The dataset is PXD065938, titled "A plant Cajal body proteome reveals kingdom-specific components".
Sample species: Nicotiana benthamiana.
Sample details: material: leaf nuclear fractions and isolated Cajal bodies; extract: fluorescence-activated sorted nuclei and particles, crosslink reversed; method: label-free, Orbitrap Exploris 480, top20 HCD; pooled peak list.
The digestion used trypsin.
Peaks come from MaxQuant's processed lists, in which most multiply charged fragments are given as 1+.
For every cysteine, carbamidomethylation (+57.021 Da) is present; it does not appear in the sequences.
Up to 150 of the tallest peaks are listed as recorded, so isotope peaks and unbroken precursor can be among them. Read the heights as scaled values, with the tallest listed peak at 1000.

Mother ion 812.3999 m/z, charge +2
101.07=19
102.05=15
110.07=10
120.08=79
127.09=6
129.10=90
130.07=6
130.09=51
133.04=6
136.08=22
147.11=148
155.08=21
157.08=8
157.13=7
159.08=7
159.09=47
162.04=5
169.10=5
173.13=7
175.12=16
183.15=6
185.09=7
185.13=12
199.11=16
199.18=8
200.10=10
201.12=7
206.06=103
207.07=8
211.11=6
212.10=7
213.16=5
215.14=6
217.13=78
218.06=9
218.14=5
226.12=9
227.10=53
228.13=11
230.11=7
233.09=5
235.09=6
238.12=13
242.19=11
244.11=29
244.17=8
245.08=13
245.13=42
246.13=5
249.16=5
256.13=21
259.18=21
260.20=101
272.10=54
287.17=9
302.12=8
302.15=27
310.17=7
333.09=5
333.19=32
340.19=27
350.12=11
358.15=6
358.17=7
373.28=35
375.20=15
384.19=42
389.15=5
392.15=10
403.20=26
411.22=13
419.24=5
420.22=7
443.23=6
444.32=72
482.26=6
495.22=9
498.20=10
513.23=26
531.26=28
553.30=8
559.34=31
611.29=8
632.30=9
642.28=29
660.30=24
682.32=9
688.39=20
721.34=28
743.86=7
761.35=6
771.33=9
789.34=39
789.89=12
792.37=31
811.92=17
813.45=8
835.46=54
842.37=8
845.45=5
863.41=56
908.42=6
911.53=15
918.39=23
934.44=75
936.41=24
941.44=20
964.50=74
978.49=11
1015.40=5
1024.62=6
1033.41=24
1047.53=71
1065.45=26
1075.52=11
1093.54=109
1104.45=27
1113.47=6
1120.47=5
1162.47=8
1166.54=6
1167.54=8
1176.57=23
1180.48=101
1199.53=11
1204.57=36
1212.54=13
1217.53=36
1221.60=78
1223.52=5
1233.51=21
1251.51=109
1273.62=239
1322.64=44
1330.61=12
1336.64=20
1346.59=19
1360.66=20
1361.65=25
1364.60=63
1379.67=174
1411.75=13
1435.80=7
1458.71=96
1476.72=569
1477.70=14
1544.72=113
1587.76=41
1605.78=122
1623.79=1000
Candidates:
1. FPGTQEEFEDALLK (prob. 99%)
Mods: none; Elemental formula: C74H110N16O25; Calculated mass: 1622.7828 Da; Bond coverage: 13 of 13; Order not shown by the fragments: none
Peak identities:
101.07 imm(Q)
102.05 imm(E)
120.08 imm(F)
127.09 internal-PG-CO
129.10 y1-H2O
130.09 y1-NH3
147.11 y1
155.08 internal-PG
157.13 internal-AL-CO
159.08 internal-GT
185.13 internal-AL
212.10 internal-TQ-H2O
217.13 a2
218.14 a2 isotope
230.11 internal-TQ
238.12 internal-PGT-H2O
242.19 y2-H2O
245.08 internal-ED
245.13 b2
246.13 b2 isotope
256.13 internal-PGT
260.20 y2
302.15 b3
373.28 y3
375.20 a4
384.19 internal-PGTQ
392.15 internal-FED
403.20 b4
444.32 y4
513.23 internal-PGTQE
531.26 b5
559.34 y5
632.30 a6
642.28 internal-PGTQEE
660.30 b6
688.39 y6
761.35 a7
771.33 b7-H2O
789.34 b7
835.46 y7
936.41 b8
964.50 y8
1065.45 b9
1075.52 y9-H2O
1093.54 y9
1162.47 b10-H2O
1180.48 b10
1204.57 y10-NH3
1221.60 y10
1223.52 a11
1233.51 b11-H2O
1251.51 b11
1322.64 y11
1346.59 b12-H2O
1361.65 y12-H2O
1364.60 b12
1379.67 y12
1458.71 y13-H2O
1476.72 y13
1623.79 precursor